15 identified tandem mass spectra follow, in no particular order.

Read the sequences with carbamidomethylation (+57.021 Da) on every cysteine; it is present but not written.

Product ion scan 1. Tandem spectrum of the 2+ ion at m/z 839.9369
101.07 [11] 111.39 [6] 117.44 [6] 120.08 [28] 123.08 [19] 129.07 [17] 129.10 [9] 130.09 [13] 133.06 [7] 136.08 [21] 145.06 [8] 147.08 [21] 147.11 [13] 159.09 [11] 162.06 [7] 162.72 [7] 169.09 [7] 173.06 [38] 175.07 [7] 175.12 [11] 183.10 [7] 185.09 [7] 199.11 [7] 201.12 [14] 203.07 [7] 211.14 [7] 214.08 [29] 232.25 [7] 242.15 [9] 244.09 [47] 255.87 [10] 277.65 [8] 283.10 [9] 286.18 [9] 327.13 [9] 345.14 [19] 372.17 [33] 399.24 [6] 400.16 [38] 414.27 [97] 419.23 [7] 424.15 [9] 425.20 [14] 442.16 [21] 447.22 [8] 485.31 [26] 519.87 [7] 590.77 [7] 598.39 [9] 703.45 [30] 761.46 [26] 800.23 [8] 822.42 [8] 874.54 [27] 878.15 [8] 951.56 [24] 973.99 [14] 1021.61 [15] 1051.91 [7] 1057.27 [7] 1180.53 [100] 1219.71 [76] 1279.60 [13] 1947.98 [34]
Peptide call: DGATDPTFLYLAPGLK
Match confidence: confident
Not ruled out: none found
Share of listed intensity explained: 47% | Bond coverage: 11 of 15 | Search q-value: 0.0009 | Observed mass: 1677.859 Da
Labelled peaks:
mz,ion
147.11,y1
414.27,y4
485.31,y5
598.39,y6
761.46,y7
874.54,y8
1021.61,y9
1219.71,y11
173.06,b2
244.09,b3
345.14,b4
129.10,y1-H2O
130.09,y1-NH3
327.13,b4-H2O
442.16,b5-H2O
145.06,a2
101.07,int. GA-CO
129.07,int. GA
199.11,int. PT
120.08,immonium F
136.08,immonium Y

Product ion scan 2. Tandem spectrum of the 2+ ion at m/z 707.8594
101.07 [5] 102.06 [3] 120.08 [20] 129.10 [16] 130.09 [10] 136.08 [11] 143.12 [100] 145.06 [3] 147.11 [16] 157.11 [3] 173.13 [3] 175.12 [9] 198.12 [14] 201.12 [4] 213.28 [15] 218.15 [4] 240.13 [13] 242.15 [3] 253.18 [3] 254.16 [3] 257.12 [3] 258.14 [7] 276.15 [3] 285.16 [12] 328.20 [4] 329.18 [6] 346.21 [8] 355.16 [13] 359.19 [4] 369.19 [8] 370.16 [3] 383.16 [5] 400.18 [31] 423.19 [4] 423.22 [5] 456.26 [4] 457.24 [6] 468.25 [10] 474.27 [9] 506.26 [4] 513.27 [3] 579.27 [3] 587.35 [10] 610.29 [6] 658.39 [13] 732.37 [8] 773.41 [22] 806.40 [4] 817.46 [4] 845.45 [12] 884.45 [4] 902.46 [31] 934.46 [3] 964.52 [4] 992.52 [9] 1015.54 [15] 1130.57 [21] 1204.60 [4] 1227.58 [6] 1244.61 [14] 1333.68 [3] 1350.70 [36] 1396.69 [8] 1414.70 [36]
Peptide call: RPDYISIFM(ox)EK
Match confidence: fairly confident
Not ruled out: none found
Share of listed intensity explained: 27% | Bond coverage: 7 of 10 | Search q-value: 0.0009 | Observed mass: 1413.704 Da
Labelled peaks:
mz,ion
147.11,y1
276.15,y2
423.19,y3
254.16,b2
369.19,b3
732.37,b6
845.45,b7
992.52,b8
129.10,y1-H2O
130.09,y1-NH3
258.14,y2-H2O
359.19,y3-CH4SO
506.26,y4-CH4SO
1204.60,b10-CH4SO
817.46,a7
964.52,a8
1414.70,prec
102.06,immonium E
120.08,immonium F
136.08,immonium Y

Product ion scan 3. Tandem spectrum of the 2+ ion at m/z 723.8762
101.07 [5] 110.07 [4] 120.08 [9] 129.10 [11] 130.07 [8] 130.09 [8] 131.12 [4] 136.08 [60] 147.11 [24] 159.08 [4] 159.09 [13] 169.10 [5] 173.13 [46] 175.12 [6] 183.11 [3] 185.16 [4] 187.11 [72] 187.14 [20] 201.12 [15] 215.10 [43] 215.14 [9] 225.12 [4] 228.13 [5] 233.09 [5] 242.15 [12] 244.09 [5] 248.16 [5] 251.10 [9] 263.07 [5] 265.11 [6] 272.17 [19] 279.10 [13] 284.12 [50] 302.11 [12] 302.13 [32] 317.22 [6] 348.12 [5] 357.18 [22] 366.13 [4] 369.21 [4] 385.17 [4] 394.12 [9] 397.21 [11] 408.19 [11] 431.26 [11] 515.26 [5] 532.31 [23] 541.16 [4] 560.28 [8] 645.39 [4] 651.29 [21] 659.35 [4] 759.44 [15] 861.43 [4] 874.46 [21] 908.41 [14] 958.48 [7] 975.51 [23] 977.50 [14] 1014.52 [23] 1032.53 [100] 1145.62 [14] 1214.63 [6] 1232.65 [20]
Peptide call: DVSLGTDNITNGLK
Match confidence: confident
Not ruled out: none found
Share of listed intensity explained: 64% | Bond coverage: 11 of 13 | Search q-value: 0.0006 | From protein: Uncharacterized WD repeat-containing protein C17D11.16 (LOC104246887, A0A1U7YGL4) | Observed mass: 1445.738 Da
Labelled peaks:
mz,ion
147.11,y1
317.22,y3
431.26,y4
532.31,y5
645.39,y6
759.44,y7
874.46,y8
975.51,y9
1032.53,y10
1145.62,y11
1232.65,y12
215.10,b2
302.13,b3
129.10,y1-H2O
130.09,y1-NH3
958.48,y9-NH3
1014.52,y10-H2O
1214.63,y12-H2O
284.12,b3-H2O
397.21,b4-H2O
187.11,a2
159.08,int. GT
173.13,int. SL-CO
183.11,int. SL-H2O
187.14,int. IT-CO
201.12,int. SL
215.14,int. IT
228.13,int. NI

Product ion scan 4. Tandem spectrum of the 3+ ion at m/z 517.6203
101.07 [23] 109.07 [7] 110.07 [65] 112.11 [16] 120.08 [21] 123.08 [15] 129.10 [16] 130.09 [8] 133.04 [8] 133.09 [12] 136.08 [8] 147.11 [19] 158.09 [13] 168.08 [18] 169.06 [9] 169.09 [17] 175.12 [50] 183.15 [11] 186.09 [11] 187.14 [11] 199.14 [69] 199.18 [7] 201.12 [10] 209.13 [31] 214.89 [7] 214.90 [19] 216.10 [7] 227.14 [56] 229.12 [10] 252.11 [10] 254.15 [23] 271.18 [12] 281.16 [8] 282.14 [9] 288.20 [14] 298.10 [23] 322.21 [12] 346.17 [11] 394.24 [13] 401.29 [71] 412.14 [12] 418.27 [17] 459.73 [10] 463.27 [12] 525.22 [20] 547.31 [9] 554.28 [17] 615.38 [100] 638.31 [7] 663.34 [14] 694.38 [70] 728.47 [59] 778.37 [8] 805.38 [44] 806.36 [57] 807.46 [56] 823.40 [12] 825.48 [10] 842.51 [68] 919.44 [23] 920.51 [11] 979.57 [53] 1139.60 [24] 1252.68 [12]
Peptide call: QGILCHNLVDLLR
Match confidence: confident
Not ruled out: none found
Share of listed intensity explained: 60% | Bond coverage: 10 of 12 | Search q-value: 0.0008 | Observed mass: 1549.839 Da
Labelled peaks:
mz,ion
175.12,y1
288.20,y2
401.29,y3
615.38,y5
728.47,y6
842.51,y7
979.57,y8
1139.60,y9
1252.68,y10
186.09,b2
825.48,y7-NH3
168.08,b2-H2O
169.06,b2-NH3
281.16,b3-H2O
282.14,b3-NH3
394.24,b4-H2O
554.28,b5-H2O
346.17,b6-H2O++
805.38,b7-H2O
806.36,b7-NH3
919.44,b8-NH3
459.73,b8-H2O++
101.07,a1
158.09,a2
271.18,a3
201.12,int. DL-CO
229.12,int. DL
252.11,int. HN
298.10,int. CH
412.14,int. CHN
525.22,int. LCHN
110.07,immonium H
133.04,immonium C(cam)

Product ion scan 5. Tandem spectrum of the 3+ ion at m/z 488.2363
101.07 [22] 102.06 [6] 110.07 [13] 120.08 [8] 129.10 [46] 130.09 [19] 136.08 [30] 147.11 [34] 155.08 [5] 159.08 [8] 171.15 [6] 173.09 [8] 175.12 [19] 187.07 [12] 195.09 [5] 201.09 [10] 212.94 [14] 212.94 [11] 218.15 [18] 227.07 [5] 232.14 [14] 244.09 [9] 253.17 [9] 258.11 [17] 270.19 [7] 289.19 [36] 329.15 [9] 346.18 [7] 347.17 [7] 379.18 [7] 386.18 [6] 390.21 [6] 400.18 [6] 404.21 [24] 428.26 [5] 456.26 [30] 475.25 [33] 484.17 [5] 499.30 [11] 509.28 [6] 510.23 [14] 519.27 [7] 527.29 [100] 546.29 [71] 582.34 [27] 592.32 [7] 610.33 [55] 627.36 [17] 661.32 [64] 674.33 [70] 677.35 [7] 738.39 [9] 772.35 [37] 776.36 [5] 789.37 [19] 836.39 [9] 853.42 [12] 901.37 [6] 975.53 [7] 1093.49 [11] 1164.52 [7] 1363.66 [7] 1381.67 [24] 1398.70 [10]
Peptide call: LRGEAM(ox)QDAADAAK
Match confidence: confident
Not ruled out: none found
Share of listed intensity explained: 71% | Bond coverage: 11 of 13 | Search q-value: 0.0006 | Observed mass: 1461.687 Da
Labelled peaks:
mz,ion
147.11,y1
218.15,y2
289.19,y3
404.21,y4
475.25,y5
546.29,y6
661.32,y7
789.37,y8
270.19,b2
456.26,b4
527.29,b5
674.33,b6
129.10,y1-H2O
130.09,y1-NH3
772.35,y8-NH3
386.18,y8-H2O++
253.17,b2-NH3
509.28,b5-H2O
610.33,b6-CH4SO
738.39,b7-CH4SO
853.42,b8-CH4SO
428.26,a4
499.30,a5
159.08,int. GE-CO
173.09,int. EA-CO
187.07,int. GE
201.09,int. EA
244.09,int. QD
258.11,int. GEA
329.15,int. AADA
101.07,immonium Q
102.06,immonium E

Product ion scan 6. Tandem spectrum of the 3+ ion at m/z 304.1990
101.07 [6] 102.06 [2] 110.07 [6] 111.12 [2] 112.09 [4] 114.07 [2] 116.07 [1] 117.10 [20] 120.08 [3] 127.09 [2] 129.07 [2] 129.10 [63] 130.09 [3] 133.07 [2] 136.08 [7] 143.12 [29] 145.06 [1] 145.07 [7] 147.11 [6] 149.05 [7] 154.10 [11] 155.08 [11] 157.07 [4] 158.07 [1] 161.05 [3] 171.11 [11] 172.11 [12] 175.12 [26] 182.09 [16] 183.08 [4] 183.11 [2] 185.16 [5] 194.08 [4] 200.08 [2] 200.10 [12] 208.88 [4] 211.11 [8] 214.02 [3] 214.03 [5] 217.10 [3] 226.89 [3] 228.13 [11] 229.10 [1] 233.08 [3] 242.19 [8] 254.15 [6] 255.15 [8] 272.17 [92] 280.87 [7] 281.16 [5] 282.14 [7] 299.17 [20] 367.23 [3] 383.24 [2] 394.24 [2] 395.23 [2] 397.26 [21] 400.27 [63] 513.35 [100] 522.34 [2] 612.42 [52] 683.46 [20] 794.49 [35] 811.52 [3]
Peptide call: VQAVLKPR
Match confidence: confident
Not ruled out: none found
Share of listed intensity explained: 67% | Bond coverage: 7 of 7 | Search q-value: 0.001 | Observed mass: 909.575 Da
Labelled peaks:
mz,ion
175.12,y1
272.17,y2
400.27,y3
513.35,y4
612.42,y5
683.46,y6
811.52,y7
228.13,b2
299.17,b3
255.15,y2-NH3
383.24,y3-NH3
794.49,y7-NH3
211.11,b2-NH3
281.16,b3-H2O
282.14,b3-NH3
143.12,int. AV-CO
171.11,int. AV
172.11,int. QA-CO
200.10,int. QA
242.19,int. LK
101.07,immonium Q
112.09,immonium R-NH3

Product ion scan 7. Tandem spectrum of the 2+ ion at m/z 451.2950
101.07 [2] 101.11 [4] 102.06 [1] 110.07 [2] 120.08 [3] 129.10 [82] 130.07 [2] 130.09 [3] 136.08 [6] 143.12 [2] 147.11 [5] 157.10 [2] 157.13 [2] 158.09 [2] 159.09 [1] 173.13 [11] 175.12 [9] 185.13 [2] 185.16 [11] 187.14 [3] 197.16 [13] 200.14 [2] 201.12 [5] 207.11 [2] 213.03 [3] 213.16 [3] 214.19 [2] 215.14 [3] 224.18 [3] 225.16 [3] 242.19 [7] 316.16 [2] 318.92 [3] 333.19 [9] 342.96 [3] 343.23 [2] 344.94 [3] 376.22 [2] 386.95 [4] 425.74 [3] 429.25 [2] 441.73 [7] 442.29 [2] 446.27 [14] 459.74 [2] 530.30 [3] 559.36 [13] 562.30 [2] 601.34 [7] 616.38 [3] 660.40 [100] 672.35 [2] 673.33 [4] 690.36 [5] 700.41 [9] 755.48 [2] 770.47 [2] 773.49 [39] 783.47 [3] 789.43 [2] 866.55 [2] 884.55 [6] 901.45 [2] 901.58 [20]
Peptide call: KITILGTR
Match confidence: confident
Not ruled out: none found
Share of listed intensity explained: 50% | Bond coverage: 6 of 7 | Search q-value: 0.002 | Observed mass: 900.575 Da
Labelled peaks:
mz,ion
175.12,y1
333.19,y3
446.27,y4
559.36,y5
660.40,y6
773.49,y7
242.19,b2
343.23,b3
158.09,y1-NH3
316.16,y3-NH3
429.25,y4-NH3
755.48,y7-H2O
224.18,b2-H2O
225.16,b2-NH3
101.11,a1
214.19,a2
442.29,prec-H2O++
901.58,prec
187.14,int. IT-CO
215.14,int. IT

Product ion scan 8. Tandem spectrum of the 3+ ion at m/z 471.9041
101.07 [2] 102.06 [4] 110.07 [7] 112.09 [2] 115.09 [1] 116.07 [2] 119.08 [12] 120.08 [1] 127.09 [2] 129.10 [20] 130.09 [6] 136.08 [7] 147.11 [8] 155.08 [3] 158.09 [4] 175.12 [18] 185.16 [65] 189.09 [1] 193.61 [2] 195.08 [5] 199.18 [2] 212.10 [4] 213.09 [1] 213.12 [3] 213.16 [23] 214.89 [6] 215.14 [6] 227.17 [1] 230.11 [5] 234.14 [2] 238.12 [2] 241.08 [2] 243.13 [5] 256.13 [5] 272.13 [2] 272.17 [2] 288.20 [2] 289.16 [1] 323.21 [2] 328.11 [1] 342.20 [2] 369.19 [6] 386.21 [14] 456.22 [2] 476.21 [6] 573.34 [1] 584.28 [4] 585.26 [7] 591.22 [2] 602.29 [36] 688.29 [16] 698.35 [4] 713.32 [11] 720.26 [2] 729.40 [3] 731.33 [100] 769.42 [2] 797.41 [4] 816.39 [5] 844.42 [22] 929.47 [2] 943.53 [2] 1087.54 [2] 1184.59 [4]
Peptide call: TQPGTIKPDEGDR
Match confidence: fairly confident
Not ruled out: none found
Share of listed intensity explained: 15% | Bond coverage: 7 of 12 | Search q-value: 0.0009 | Observed mass: 1412.690 Da
Labelled peaks:
mz,ion
175.12,y1
476.21,y4
688.29,y6
816.39,y7
929.47,y8
1087.54,y10
1184.59,y11
230.11,b2
158.09,y1-NH3
272.13,y2-H2O
212.10,b2-H2O
213.09,b2-NH3
101.07,immonium Q
102.06,immonium E
112.09,immonium R-NH3

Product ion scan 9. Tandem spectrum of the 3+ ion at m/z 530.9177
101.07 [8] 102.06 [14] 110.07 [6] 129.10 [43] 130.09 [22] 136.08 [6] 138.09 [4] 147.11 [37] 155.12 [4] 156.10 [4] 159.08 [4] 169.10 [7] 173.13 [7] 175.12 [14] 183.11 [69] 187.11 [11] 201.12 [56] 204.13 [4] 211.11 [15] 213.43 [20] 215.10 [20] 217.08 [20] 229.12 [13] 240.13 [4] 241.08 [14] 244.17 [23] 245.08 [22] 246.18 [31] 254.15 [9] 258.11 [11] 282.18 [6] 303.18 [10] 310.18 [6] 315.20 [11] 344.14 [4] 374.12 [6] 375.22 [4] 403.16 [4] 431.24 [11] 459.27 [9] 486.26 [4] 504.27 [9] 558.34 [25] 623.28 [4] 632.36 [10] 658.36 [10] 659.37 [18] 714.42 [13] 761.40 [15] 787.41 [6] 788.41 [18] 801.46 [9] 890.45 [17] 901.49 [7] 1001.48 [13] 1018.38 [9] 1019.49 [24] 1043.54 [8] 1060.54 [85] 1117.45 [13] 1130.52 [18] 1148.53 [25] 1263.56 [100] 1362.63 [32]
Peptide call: EVVDEEEEKEEVK
Match confidence: confident
Not ruled out: none found
Share of listed intensity explained: 55% | Bond coverage: 11 of 12 | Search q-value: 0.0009 | Observed mass: 1589.731 Da
Labelled peaks:
mz,ion
147.11,y1
246.18,y2
375.22,y3
504.27,y4
632.36,y5
761.40,y6
890.45,y7
1019.49,y8
1148.53,y9
1263.56,y10
1362.63,y11
229.12,b2
129.10,y1-H2O
130.09,y1-NH3
486.26,y4-H2O
1001.48,y8-H2O
1130.52,y9-H2O
623.28,y10-H2O++
211.11,b2-H2O
310.18,b3-H2O
102.06,a1
201.12,a2
187.11,int. VD-CO
215.10,int. VD
217.08,int. DE-CO
245.08,int. DE
344.14,int. VDE
374.12,int. DEE

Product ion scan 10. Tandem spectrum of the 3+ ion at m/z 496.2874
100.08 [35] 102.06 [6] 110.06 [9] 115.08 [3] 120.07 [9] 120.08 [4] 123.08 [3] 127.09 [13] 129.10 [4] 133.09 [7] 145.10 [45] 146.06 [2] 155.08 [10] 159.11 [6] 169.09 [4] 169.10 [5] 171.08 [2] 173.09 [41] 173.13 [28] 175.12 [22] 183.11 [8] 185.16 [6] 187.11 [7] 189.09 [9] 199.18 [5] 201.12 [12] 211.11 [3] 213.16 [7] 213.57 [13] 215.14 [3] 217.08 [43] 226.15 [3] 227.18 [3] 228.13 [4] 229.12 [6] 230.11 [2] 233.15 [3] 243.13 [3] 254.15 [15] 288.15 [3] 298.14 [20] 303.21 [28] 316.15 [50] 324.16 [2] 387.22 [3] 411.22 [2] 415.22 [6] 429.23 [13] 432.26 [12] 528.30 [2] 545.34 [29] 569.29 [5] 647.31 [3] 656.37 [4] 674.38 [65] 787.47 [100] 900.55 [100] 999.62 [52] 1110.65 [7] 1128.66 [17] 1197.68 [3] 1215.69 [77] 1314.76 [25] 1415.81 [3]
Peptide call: ATVSEVLLELEKR
Match confidence: confident
Not ruled out: none found
Share of listed intensity explained: 87% | Bond coverage: 12 of 12 | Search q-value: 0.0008 | Observed mass: 1485.840 Da
Labelled peaks:
mz,ion
175.12,y1
303.21,y2
432.26,y3
545.34,y4
674.38,y5
787.47,y6
900.55,y7
999.62,y8
1128.66,y9
1215.69,y10
1314.76,y11
1415.81,y12
173.09,b2
656.37,y5-H2O
1110.65,y9-H2O
1197.68,y10-H2O
155.08,b2-H2O
254.15,b3-H2O
569.29,b6-H2O
145.10,a2
159.11,int. VS-CO
169.10,int. VS-H2O
173.13,int. TV-CO
183.11,int. TV-H2O
185.16,int. VL-CO
187.11,int. VS
189.09,int. SE-CO
199.18,int. LL-CO
201.12,int. TV
211.11,int. EV-H2O
213.16,int. VL
215.14,int. LE-CO
217.08,int. SE
227.18,int. LL
229.12,int. EV
243.13,int. LE
288.15,int. TVS
298.14,int. VSE-H2O
316.15,int. VSE
415.22,int. VSEV
429.23,int. SEVL
102.06,immonium E

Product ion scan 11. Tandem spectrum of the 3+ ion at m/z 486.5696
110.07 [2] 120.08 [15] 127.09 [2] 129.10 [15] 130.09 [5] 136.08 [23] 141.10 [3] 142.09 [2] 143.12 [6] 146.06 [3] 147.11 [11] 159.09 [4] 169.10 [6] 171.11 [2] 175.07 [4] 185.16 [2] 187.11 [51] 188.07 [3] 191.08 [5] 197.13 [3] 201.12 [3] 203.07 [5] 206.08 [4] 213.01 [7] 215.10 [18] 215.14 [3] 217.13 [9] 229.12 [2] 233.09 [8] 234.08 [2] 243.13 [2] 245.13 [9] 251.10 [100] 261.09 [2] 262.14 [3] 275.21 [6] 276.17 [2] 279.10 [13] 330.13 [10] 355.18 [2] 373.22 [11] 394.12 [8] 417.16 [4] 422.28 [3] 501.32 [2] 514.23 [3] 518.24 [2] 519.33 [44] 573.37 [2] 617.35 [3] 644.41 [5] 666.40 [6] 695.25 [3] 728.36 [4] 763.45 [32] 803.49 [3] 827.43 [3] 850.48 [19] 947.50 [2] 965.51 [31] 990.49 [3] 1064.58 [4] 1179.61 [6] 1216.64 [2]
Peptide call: DYDVDSPFPFKK
Match confidence: confident
Not ruled out: none found
Share of listed intensity explained: 82% | Bond coverage: 10 of 11 | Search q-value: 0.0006 | Observed mass: 1456.687 Da
Labelled peaks:
mz,ion
147.11,y1
275.21,y2
422.28,y3
519.33,y4
666.40,y5
763.45,y6
850.48,y7
965.51,y8
1064.58,y9
1179.61,y10
279.10,b2
394.12,b3
695.25,b6
129.10,y1-H2O
130.09,y1-NH3
501.32,y4-H2O
947.50,y8-H2O
261.09,b2-H2O
251.10,a2
175.07,int. DS-CO
187.11,int. DV-CO
203.07,int. DS
215.10,int. DV
217.13,int. PF-CO
245.13,int. PF
276.17,int. FK
330.13,int. DVD
373.22,int. PFK
417.16,int. DVDS
617.35,int. PFPFK
120.08,immonium F
136.08,immonium Y

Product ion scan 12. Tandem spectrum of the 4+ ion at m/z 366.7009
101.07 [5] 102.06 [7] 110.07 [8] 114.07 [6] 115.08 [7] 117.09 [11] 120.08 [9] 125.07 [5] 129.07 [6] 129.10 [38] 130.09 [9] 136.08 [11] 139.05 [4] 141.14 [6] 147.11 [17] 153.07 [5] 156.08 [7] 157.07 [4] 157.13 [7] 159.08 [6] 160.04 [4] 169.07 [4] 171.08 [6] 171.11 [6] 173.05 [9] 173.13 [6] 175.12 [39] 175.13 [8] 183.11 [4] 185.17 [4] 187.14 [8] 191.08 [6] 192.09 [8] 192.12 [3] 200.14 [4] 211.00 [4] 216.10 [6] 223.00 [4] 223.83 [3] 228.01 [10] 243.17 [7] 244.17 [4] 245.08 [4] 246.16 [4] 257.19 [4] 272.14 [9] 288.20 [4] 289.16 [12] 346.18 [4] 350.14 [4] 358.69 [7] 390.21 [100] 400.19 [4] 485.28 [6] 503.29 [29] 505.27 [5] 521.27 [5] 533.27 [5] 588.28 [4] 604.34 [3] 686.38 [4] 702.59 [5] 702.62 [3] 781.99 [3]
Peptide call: KKLDGGSSSTLTNR
Match confidence: confident
Not ruled out: none found
Share of listed intensity explained: 44% | Bond coverage: 7 of 13 | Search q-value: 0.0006 | From protein: Peptide-N4-(N-acetyl-beta- glucosaminyl)asparagine amidase A-like (LOC104220039, A0A1U7W3D8) | Observed mass: 1462.774 Da
Labelled peaks:
mz,ion
175.12,y1
289.16,y2
390.21,y3
503.29,y4
604.34,y5
129.10,b2++
686.38,b7
272.14,y2-NH3
485.28,y4-H2O
216.10,int. TN

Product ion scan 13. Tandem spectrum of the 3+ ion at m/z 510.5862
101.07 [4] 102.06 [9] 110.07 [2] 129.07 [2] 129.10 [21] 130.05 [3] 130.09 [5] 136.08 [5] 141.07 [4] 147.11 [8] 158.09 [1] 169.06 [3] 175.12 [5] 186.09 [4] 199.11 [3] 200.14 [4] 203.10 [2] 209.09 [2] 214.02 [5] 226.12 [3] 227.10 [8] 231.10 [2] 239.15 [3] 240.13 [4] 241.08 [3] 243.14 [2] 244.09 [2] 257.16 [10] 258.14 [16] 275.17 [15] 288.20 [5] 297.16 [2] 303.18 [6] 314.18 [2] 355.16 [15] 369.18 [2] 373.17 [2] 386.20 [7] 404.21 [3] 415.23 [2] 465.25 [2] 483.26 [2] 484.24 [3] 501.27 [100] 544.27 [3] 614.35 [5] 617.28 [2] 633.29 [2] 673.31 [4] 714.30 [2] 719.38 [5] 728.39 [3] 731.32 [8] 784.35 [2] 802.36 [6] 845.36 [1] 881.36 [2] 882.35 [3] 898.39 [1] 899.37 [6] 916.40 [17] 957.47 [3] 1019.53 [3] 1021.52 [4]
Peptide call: ANKTEEENIPEQK
Match confidence: confident
Not ruled out: none found
Share of listed intensity explained: 76% | Bond coverage: 11 of 12 | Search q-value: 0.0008 | Observed mass: 1528.737 Da
Labelled peaks:
mz,ion
147.11,y1
275.17,y2
404.21,y3
501.27,y4
614.35,y5
728.39,y6
186.09,b2
314.18,b3
415.23,b4
544.27,b5
673.31,b6
802.36,b7
916.40,b8
129.10,y1-H2O
130.09,y1-NH3
257.16,y2-H2O
258.14,y2-NH3
386.20,y3-H2O
483.26,y4-H2O
484.24,y4-NH3
169.06,b2-NH3
297.16,b3-NH3
784.35,b7-H2O
898.39,b8-H2O
899.37,b8-NH3
158.09,a2
199.11,int. PE-CO
203.10,int. TE-CO
209.09,int. PE-H2O
227.10,int. PE
231.10,int. TE
243.14,int. NK
244.09,int. EN
355.16,int. PEQ
101.07,immonium Q
102.06,immonium E

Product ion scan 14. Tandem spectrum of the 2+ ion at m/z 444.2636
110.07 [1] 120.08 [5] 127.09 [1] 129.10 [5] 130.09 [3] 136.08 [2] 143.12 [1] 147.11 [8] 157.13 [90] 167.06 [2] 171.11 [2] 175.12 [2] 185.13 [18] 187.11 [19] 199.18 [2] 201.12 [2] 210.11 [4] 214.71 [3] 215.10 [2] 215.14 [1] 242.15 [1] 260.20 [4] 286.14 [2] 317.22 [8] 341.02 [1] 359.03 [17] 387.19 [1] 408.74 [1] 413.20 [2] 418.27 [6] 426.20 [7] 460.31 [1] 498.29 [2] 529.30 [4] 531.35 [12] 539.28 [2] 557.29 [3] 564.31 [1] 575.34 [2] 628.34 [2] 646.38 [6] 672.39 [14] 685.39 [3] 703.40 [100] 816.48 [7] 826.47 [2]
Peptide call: ALGDLTGIK
Match confidence: confident
Not ruled out: none found
Share of listed intensity explained: 73% | Bond coverage: 8 of 8 | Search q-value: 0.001 | Observed mass: 886.513 Da
Labelled peaks:
mz,ion
147.11,y1
260.20,y2
317.22,y3
418.27,y4
531.35,y5
646.38,y6
703.40,y7
816.48,y8
408.74,y8++
185.13,b2
242.15,b3
129.10,y1-H2O
130.09,y1-NH3
201.12,y4-NH3++
685.39,y7-H2O
157.13,a2
143.12,int. LG-CO
171.11,int. LG
215.14,int. LT
286.14,int. LGD
387.19,int. GDLT

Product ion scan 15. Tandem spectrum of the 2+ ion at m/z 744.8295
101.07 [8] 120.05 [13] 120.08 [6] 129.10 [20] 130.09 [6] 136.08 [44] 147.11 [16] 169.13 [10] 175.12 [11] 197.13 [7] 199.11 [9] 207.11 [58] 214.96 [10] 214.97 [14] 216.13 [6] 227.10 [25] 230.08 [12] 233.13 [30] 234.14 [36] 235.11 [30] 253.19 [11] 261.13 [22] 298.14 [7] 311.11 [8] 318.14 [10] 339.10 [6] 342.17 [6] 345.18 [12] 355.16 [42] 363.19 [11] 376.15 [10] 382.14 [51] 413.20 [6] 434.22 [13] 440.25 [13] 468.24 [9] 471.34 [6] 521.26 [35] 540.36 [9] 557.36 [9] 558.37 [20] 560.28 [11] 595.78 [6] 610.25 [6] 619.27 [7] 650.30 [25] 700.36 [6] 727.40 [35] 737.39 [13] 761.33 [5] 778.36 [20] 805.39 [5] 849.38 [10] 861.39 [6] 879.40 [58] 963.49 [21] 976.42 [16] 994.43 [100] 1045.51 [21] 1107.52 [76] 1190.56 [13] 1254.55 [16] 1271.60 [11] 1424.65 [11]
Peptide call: AYM(ox)LDTQESAESK
Match confidence: confident
Not ruled out: none found
Share of listed intensity explained: 65% | Bond coverage: 11 of 12 | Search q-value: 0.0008 | Observed mass: 1487.644 Da
Labelled peaks:
mz,ion
147.11,y1
234.14,y2
363.19,y3
434.22,y4
521.26,y5
650.30,y6
778.36,y7
879.40,y8
994.43,y9
1107.52,y10
1254.55,y11
235.11,b2
382.14,b3
610.25,b5
129.10,y1-H2O
130.09,y1-NH3
216.13,y2-H2O
345.18,y3-H2O
761.33,y7-NH3
861.39,y8-H2O
976.42,y9-H2O
1190.56,y11-CH4SO
318.14,b3-CH4SO
207.11,a2
233.13,int. M(ox)L-CO
261.13,int. M(ox)L
311.11,int. YM(ox)
376.15,int. M(ox)LD
101.07,immonium Q
136.08,immonium Y

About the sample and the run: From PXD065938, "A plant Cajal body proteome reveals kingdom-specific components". Organism: Nicotiana benthamiana. For digestion, trypsin was used. The peak lists were processed by MaxQuant, which moves fragments of known charge to their 1+ m/z.